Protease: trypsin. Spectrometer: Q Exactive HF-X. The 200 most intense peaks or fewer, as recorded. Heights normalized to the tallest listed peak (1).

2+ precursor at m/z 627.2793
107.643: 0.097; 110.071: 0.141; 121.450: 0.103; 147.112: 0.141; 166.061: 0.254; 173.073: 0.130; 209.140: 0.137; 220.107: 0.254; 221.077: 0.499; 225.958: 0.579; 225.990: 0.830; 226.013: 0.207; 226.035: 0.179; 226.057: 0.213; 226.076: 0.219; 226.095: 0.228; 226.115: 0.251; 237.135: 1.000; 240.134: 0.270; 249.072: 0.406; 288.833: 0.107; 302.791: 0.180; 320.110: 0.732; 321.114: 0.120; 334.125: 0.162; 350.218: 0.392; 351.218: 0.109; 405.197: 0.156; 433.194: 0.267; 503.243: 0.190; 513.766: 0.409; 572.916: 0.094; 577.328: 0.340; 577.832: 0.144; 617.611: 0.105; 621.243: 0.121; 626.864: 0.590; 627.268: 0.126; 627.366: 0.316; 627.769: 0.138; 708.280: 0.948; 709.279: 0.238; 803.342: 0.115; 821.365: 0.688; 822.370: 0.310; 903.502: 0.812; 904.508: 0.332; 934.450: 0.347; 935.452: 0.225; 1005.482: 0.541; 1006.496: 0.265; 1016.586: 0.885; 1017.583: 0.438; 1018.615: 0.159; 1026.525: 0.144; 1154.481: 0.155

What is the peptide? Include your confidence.
* VC(mmts)ALLSC(mmts)TSHK, 0.99

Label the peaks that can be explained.
708.280,y6
320.110,b3
821.365,y7
1005.482,y9
221.077,a2
249.072,b2
934.450,y8
822.370,y7+i
433.194,b4
709.279,y6+i
935.452,y8+i
503.243,y9^2
334.125,internal C(mmts)AL
405.197,a4
1154.481,y10
147.112,y1
110.071,immonium H
621.243,y5
321.114,b3+i
803.342,y7-H2O

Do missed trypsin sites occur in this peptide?
Missed sites: 0.

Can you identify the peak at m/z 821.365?
Identity of m/z 821.365: y7 - the last 7 residues (LSCTSHK), charge 1+.

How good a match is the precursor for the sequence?
Calculation gives m/z 627.2791, hence an error of +0.3 ppm.